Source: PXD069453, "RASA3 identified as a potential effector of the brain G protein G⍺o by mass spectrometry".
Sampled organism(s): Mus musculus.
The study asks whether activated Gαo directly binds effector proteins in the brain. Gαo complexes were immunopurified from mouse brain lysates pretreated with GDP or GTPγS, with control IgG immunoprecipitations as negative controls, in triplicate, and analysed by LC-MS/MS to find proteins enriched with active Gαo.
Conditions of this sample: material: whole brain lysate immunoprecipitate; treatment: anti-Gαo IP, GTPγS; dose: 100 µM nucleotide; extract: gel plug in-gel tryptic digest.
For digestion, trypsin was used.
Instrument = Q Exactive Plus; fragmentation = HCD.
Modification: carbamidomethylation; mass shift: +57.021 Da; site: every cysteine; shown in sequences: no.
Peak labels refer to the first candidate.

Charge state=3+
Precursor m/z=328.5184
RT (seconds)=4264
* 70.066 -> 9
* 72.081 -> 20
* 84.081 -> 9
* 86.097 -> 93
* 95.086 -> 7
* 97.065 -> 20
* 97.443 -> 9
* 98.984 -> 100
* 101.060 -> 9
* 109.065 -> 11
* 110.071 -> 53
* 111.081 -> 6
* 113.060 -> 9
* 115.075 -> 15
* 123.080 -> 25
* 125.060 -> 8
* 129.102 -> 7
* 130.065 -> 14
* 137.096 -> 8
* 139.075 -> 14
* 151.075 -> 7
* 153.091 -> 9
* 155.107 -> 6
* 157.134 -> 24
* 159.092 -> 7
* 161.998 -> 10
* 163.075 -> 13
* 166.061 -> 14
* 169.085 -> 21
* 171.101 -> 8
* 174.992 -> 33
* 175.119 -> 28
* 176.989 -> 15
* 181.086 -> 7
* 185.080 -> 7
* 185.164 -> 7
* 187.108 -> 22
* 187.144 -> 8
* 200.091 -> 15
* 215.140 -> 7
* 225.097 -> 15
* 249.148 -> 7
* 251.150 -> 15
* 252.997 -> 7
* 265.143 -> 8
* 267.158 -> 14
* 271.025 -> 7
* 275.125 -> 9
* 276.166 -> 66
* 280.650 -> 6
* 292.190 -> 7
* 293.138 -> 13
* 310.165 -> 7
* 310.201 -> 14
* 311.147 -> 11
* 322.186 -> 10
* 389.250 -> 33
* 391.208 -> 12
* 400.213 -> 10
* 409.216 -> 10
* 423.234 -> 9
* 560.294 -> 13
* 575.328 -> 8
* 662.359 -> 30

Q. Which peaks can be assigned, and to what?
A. 86.097 immonium L/I; 110.071 immonium H; 157.134 a2; 159.092 immonium W; 175.119 y1; 276.166 y2; 322.186 b3; 389.250 y3; 391.208 b4-H2O; 400.213 y6++; 409.216 b4; 575.328 y4; 662.359 y5

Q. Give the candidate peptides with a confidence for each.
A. AIHSWLTR - 0.99